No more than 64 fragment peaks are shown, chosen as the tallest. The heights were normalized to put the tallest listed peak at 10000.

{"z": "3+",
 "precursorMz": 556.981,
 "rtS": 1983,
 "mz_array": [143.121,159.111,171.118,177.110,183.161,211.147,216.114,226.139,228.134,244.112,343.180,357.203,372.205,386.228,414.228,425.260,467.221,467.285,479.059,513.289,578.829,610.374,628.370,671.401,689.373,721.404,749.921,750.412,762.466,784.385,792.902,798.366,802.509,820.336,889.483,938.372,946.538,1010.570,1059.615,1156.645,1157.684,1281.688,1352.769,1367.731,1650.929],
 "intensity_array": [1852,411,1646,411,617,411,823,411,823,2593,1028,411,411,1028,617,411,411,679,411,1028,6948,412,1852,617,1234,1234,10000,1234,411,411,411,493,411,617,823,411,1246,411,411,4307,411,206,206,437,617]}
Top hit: GLGWVPIGSLDVEKAK
Confidence: 35%
Alternatives: GLGWVPIGSIDVEKAK (prob. 30%); GIGWVPIGSLDVEKAK (prob. 30%)
The I/L forms fit the peaks equally well.
Observed mass: 1667.921 Da
Assignments, taking the likeliest candidate: y14^2 (749.921), y11^2 (578.829), y11 (1156.645), y12^2 (628.370), y9 (946.538), y6 (689.373), y13^2 (721.404), b5 (513.289), b3 (228.134), y8 (889.483), y10 (1059.615)

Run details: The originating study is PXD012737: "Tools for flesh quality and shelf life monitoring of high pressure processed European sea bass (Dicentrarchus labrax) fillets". The sample is from Dicentrarchus labrax. Sample conditions: run type: pooled QC. The peptides result from digestion with trypsin. Instrument for these spectra: TripleTOF 5600.